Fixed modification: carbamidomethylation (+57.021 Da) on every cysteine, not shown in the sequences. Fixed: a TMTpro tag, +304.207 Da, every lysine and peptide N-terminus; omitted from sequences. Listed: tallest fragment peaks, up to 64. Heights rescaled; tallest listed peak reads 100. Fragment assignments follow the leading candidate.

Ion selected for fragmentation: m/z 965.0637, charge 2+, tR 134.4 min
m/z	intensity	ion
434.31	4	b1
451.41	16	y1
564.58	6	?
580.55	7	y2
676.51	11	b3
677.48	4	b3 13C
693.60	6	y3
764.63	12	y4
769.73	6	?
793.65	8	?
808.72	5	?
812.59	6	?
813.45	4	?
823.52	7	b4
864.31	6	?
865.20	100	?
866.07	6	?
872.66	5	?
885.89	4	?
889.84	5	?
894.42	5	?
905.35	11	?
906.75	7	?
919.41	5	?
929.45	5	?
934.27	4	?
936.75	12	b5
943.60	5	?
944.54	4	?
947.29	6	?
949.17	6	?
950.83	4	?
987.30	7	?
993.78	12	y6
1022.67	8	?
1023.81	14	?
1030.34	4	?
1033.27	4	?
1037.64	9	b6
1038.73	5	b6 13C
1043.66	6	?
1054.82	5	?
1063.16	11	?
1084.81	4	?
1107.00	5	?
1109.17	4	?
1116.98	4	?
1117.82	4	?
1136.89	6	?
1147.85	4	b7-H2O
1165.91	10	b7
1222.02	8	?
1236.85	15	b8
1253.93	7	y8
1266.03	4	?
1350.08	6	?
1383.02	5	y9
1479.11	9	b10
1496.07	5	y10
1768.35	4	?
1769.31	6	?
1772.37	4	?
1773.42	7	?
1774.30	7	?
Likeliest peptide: ELEFLTQALEK (confidence 0.99)
Mods: only the fixed ones | Monoisotopic mass: 1928.1116 Da | Precursor mass error: +0.7 ppm | Species: Homo sapiens

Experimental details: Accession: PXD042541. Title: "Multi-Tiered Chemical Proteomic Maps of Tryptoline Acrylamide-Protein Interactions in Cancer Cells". Sample species: Homo sapiens. Sample conditions: strain: Ramos; material: cells. Proteolysis was carried out with trypsin. Fragmentation mode: CID. MS2 resolution: low (0.5 m/z tolerance).